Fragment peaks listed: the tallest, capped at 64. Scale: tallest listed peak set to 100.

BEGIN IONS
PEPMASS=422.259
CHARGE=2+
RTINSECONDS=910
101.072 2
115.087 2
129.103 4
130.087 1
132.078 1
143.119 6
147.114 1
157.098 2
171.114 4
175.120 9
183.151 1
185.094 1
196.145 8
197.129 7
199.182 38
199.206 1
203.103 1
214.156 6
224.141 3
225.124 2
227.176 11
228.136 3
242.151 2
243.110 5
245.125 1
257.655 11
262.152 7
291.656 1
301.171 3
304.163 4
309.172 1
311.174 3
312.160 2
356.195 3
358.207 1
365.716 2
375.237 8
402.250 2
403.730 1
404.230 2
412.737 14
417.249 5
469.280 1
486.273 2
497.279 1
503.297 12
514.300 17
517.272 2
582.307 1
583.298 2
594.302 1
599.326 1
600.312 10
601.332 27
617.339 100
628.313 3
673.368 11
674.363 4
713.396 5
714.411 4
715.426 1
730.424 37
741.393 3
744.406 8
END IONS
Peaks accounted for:
| m/z | ion |
|---|---|
| 101.072 | Q immonium |
| 175.120 | y1 |
| 199.182 | a2 |
| 214.156 | int. QI-CO |
| 227.176 | b2 |
| 228.136 | int. LN |
| 242.151 | int. QI |
| 243.110 | int. NQ |
| 245.125 | y2-NH3 |
| 262.152 | y2 |
| 309.172 | y5 2+ |
| 356.195 | int. LNQ |
| 358.207 | y3-NH3 |
| 365.716 | y6 2+ |
| 375.237 | y3 |
| 469.280 | b4 |
| 486.273 | y4-NH3 |
| 503.297 | y4 |
| 599.326 | y5-H2O |
| 600.312 | y5-NH3 |
| 617.339 | y5 |
| 713.396 | y6-NH3 |
| 730.424 | y6 |
Proposed peptide: ILNQISR 98%
Mods: none
Elemental formula: C36H66N12O11
Theoretical neutral mass: 842.4974 Da
Matched intensity: 60%
Backbone bonds with an ion: 6 of 6
Protein match: Valine--tRNA ligase (valS, A0A4P6HFE9)
Location: 129-135
Observed mass: 842.503 Da

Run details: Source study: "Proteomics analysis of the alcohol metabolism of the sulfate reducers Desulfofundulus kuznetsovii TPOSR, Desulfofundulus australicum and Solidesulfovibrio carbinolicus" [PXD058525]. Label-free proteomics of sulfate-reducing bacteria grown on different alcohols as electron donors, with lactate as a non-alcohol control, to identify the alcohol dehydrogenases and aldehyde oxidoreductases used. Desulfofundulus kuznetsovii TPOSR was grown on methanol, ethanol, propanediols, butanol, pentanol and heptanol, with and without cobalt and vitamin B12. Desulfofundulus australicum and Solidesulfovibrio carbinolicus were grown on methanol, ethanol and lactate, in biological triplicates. The sample: material: cells; genotype: wild type; treatment: electron donor: methanol; dose: 20 mM; medium: sulfate basal medium with cobalt and vitamin B12; time: mid-exponential phase. Protease for the digest: trypsin. Mass spectrometer Orbitrap Exploris 480, fragmentation HCD.